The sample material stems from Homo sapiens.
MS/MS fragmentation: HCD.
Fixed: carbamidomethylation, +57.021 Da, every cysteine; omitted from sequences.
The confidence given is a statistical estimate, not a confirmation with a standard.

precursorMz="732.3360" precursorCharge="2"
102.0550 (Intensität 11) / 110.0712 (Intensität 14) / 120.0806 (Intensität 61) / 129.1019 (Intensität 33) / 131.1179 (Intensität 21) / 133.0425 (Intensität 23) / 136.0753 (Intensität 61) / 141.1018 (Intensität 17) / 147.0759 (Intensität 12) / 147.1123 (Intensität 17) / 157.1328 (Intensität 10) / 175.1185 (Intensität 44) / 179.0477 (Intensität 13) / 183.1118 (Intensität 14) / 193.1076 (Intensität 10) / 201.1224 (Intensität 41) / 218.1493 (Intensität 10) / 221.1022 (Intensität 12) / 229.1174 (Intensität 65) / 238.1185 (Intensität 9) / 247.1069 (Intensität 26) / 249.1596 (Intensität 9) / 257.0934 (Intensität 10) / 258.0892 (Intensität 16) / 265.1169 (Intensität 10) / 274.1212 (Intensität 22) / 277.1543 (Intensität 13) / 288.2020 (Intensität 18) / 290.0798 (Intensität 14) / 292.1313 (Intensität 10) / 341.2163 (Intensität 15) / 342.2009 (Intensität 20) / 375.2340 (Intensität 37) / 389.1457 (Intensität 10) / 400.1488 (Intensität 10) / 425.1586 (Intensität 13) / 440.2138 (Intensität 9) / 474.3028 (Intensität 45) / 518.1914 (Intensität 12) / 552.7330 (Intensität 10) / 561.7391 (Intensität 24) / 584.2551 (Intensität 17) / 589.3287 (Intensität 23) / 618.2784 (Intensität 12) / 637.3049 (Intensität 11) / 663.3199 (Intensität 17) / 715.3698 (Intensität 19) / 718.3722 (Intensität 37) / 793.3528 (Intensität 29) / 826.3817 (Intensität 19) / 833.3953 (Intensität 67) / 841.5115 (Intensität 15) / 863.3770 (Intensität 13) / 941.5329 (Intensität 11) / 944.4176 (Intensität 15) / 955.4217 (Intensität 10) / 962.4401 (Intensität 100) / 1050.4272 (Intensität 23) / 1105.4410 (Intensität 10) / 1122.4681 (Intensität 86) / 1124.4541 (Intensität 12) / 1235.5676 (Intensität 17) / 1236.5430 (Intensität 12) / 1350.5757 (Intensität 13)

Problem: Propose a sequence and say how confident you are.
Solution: LDLCEDEDVSIR
Certainty: 0.99

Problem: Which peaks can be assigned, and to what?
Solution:
* 175.12 = y1 +R
* 288.20 = y2 +I
* 375.23 = y3 +S
* 474.30 = y4 +V
* 589.33 = y5 +D
* 718.37 = y6 +E
* 833.40 = y7 +D
* 962.44 = y8 +E
* 1122.47 = y9 +C
* 561.74 = y9^2+
* 618.28 = y10^2+ +L
* 1350.58 = y11 +D
* 229.12 = b2 +LD
* 342.20 = b3 +L
* 1105.44 = y9-17
* 552.73 = y9-18^2+
* 201.12 = a2
* 274.12 = internal LC
* 290.08 = internal CE
* 389.15 = internal DLC
* 518.19 = internal DLCE
* 102.06 = E immonium
* 133.04 = C(cam) immonium

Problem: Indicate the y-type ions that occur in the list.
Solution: y1, y2, y3, y4, y5, y6, y7, y8, y9, y10 and y11.

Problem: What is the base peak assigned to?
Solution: Ion y8 is the peak at m/z 962.4401: the last 8 residues (EDEDVSIR), charge 1+.